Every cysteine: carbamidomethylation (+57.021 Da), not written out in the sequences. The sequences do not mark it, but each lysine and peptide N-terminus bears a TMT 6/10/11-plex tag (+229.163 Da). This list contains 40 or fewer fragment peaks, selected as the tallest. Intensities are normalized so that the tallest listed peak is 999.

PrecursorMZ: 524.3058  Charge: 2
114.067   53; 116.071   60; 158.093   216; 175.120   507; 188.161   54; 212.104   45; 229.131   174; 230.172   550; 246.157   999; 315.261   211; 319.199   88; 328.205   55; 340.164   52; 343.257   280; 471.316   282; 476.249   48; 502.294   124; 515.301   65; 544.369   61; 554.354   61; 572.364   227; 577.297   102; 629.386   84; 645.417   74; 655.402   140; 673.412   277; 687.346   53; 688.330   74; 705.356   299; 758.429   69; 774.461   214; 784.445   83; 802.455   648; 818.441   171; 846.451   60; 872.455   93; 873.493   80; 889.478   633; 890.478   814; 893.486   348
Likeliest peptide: IQTTEAR
Reliability: 99%
Theoretical neutral mass: 1046.5923 Da
Precursor mass error: +4.5 ppm
Backbone bonds with an ion: 6 of 6
Precursor neutral mass: 1046.597 Da
Fragment annotation: y1-NH3+ (158.093); y1+ (175.120); y2-NH3+ (229.131); tag ion (230.172); y2+ (246.157); a1+ (315.261); b1+ (343.257); b2+ (471.316); y4+ (476.249); precursor-H2O++ (515.301); a3+ (544.369); b3-H2O+ (554.354); b3+ (572.364); y5+ (577.297); a4+ (645.417); b4-H2O+ (655.402); b4+ (673.412); y6-H2O+ (687.346); y6-NH3+ (688.330); y6+ (705.356); a5+ (774.461); b5-H2O+ (784.445); b5+ (802.455); b6+ (873.493)

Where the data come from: Sample source (organism): Desulfitobacterium hafniense DCB-2. Recorded for this sample: strain: DCB-2; material: cells; extract: OFF-Gel peptide fraction; fraction: 02. Proteins were proteolysed with trypsin. MS instrument: Orbitrap Fusion Lumos | fragmentation: HCD.